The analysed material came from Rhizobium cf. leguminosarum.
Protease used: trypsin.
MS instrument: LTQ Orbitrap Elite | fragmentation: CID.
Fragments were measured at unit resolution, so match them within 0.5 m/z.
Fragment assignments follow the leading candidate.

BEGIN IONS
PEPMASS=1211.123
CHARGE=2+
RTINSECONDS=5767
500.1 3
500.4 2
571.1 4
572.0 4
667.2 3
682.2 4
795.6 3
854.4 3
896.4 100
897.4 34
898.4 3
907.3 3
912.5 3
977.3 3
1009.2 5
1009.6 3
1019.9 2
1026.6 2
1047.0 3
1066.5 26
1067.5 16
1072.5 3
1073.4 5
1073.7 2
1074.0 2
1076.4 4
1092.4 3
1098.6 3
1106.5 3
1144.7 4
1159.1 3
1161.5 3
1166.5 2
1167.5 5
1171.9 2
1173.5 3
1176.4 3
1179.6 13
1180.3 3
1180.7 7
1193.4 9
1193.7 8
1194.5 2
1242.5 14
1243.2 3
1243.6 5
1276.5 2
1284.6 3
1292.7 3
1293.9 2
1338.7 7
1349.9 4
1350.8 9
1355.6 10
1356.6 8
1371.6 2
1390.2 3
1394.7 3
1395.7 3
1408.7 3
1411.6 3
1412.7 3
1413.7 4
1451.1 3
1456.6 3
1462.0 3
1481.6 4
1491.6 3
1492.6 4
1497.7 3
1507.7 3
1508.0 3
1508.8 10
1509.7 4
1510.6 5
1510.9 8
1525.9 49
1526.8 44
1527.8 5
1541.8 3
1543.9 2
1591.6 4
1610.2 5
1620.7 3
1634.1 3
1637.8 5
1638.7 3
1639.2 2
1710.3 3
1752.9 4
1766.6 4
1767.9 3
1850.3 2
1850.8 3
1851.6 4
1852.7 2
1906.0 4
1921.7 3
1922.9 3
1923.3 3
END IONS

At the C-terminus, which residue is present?
It is arginine (R).

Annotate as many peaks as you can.
- y4, 500.4
- y8, 896.4
- y9, 1009.6
- y10, 1066.5
- y11, 1179.6
- y12, 1292.7
- y15, 1637.8
- b9, 912.5
- b10, 1072.5
- b12, 1242.5
- b13, 1355.6
- b14, 1412.7
- b15, 1525.9
- b18, 1850.8
- y11-H2O, 1161.5
- b13-NH3, 1338.7
- b15-H2O, 1507.7
- b15-NH3, 1508.8
- a15, 1497.7
- y8 M+1, 897.4
- y10 M+1, 1067.5
- y12 M+1, 1293.9
- b13 M+1, 1356.6
- b15 M+1, 1526.8
- y15 M+1, 1638.7
- b18 M+1, 1851.6

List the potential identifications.
ANVVEAAEQC[Carbamidomethyl]GILGIPEVAEPVR, very high

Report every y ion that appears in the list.
y4, y8, y9, y10, y11, y12 and y15.

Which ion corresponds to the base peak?
The peak at m/z 896.4 is y8: the last 8 residues (PEVAEPVR), charge 1+.

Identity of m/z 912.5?
m/z 912.5 = b9; the first 9 residues (ANVVEAAEQ), charge 1+.